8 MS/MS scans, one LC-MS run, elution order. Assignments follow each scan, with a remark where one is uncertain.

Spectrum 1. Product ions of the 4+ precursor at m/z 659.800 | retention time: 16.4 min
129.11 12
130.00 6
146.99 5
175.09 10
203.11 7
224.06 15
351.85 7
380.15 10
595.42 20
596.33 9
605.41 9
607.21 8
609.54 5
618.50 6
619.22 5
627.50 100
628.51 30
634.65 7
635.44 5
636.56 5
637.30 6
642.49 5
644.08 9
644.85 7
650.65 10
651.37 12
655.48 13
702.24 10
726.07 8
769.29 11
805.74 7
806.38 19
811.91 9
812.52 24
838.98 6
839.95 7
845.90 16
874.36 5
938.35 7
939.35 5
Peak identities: none made
Suggested sequence: unidentified

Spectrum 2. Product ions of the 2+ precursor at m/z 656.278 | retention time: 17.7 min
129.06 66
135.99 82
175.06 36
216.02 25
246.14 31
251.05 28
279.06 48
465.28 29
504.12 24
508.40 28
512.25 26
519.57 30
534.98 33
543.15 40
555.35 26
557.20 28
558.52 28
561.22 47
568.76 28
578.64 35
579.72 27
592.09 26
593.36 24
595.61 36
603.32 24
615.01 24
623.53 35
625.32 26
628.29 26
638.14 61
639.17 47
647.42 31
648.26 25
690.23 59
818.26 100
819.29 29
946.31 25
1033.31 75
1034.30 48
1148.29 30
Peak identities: 175.06 = y1 | 246.14 = y2 | 251.05 = a2 | 279.06 = b2 | 508.40 = y8-H2O++ | 543.15 = y4-H2O | 561.22 = y4 | 647.42 = p-H2O++ | 690.23 = y5 | 818.26 = y6 | 819.29 = y6 13C | 946.31 = y7 | 1033.31 = y8 | 1034.30 = y8 13C | 1148.29 = y9
Suggested sequence: YDSQQEE(+57.02)EAR - outside chance; else YDSQQEEE(+57.02)AR - outside chance; else YDSQQE(+57.02)EEAR - outside chance
The fragments leave the site open.

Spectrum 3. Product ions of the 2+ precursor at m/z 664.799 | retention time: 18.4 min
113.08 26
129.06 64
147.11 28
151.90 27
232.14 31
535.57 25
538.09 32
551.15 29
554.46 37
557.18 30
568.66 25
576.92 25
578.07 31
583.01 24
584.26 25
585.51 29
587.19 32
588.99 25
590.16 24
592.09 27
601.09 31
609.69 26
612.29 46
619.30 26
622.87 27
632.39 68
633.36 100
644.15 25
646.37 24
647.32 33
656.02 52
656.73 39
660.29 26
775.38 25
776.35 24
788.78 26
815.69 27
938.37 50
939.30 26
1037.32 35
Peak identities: 232.14 = y2 | 656.02 = p-H2O++ | 656.73 = p-NH3++ | 660.29 = y6 | 775.38 = y7 | 938.37 = y8 | 939.30 = y8 13C | 1037.32 = y9
Suggested sequence: (+57.02)-M(+15.99)SVYDANKDGR - uncertain

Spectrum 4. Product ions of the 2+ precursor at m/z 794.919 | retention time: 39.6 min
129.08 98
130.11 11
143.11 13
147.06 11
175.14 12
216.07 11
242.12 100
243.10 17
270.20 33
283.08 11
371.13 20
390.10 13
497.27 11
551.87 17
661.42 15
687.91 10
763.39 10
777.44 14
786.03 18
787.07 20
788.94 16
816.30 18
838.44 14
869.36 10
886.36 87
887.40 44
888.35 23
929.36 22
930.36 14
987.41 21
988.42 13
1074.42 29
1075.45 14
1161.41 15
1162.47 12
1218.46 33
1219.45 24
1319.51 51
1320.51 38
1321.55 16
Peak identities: 129.08 = a1 | 175.14 = y1 | 242.12 = a2 | 270.20 = b2 | 371.13 = b3 | 390.10 = y3 | 497.27 = b5-H2O | 661.42 = y6 | 786.03 = p-H2O++ | 869.36 = y8-NH3 | 886.36 = y8 | 887.40 = y8 13C | 987.41 = y9 | 988.42 = y9 13C | 1074.42 = y10 | 1075.45 = y10 13C | 1161.41 = y11 | 1162.47 = y11 13C | 1218.46 = y12 | 1219.45 = y12 13C | 1319.51 = y13 | 1320.51 = y13 13C
Suggested sequence: (+57.02)-VLTGSSTPQTGLSQR - favoured

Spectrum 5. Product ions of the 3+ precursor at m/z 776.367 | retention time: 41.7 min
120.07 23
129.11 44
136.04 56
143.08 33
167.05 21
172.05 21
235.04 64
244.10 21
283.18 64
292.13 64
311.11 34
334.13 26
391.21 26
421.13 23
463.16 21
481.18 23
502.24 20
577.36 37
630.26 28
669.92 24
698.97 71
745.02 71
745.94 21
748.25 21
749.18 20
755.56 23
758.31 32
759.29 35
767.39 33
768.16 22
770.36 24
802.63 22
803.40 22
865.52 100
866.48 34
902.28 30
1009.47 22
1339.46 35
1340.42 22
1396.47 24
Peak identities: 120.07 = Imm-F | 136.04 = Imm-Y | 283.18 = a2 | 311.11 = b2 | 481.18 = b4-H2O | 502.24 = y4 | 577.36 = y15+++ | 630.26 = y5 | 698.97 = y12++ | 748.25 = y13++ | 767.39 = y6 | 770.36 = p-H2O+++ | 865.52 = y15++ | 1009.47 = y18++ | 1396.47 = y12
Suggested sequence: YFTSVPHVPGSDE(+57.02)SHQQAQR - outside chance; else YFTSVPHVPGSD(+57.02)ESHQQAQR - outside chance; else YFTSVPH(+57.02)VPGSDESHQQAQR - outside chance
The fragments leave the site open.

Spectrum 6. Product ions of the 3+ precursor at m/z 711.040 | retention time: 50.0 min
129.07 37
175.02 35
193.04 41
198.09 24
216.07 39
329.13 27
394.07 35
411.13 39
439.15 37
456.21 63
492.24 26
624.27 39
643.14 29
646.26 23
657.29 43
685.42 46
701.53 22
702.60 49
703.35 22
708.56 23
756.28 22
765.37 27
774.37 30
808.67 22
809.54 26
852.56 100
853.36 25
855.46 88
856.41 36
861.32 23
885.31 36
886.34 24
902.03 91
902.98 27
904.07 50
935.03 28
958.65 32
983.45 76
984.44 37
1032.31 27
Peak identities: 175.02 = y1 | 198.09 = b2-H2O | 216.07 = b2 | 329.13 = b3 | 492.24 = y9++ | 657.29 = y6 | 708.56 = y13++ | 756.28 = y14-H2O++ | 765.37 = y14++ | 808.67 = y15++ | 852.56 = y16++ | 861.32 = a9 | 902.03 = y17++ | 958.65 = y18++ | 983.45 = y9 | 984.44 = y9 13C
Suggested sequence: NTIVSSLSSSD(+57.02)PTKPSLGQR - favoured

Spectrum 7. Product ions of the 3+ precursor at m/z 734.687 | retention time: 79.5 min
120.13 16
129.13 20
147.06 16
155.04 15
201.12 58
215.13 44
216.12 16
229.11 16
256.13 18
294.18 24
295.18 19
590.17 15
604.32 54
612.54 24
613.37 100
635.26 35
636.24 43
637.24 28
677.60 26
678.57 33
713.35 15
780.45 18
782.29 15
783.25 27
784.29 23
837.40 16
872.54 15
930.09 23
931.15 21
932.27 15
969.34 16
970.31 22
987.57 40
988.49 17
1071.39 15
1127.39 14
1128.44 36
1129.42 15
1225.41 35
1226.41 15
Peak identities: none made
Suggested sequence: no peptide assigned

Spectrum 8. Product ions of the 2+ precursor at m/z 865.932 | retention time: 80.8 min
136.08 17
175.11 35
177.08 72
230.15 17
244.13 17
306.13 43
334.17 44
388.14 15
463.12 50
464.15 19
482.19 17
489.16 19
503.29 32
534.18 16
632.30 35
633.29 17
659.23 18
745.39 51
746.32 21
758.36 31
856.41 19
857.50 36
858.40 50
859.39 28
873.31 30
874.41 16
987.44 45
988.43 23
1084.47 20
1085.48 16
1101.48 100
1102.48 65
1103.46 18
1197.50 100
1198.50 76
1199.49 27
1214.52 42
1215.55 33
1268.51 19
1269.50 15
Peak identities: 175.11 = y1 | 177.08 = a1 | 306.13 = a2 | 334.17 = b2 | 463.12 = b3 | 464.15 = b3 13C | 489.16 = y4 | 534.18 = b4 | 659.23 = y6 | 745.39 = b6 | 746.32 = b6 13C | 758.36 = y7 | 856.41 = y8-NH3 | 858.40 = b7 | 859.39 = b7 13C | 873.31 = y8 | 874.41 = y8 13C | 1197.50 = y11 | 1198.50 = y11 13C | 1268.51 = y12 | 1269.50 = y12 13C
Suggested sequence: (+57.02)-FEEAPNIDVGLGAWR - favoured; else FE(+57.02)EAPNIDVGLGAWR - outside chance
The fragments leave the site open.

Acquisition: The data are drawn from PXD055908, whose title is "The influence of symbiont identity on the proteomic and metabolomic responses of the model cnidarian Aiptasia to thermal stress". Sample species: Exaiptasia diaphana. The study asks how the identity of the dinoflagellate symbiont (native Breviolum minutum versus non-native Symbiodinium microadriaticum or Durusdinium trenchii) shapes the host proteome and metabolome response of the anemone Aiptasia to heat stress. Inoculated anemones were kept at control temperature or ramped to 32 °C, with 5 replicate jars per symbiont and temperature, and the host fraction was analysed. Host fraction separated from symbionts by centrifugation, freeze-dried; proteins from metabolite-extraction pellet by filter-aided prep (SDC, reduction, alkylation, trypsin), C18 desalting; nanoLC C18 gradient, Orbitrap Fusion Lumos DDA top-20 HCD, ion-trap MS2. Sample details: material: host tissue fraction (symbionts removed). The protease here was trypsin. Peptides were fragmented with HCD and the spectra were recorded on Orbitrap Fusion Lumos. MS2 resolution: low (0.5 m/z tolerance).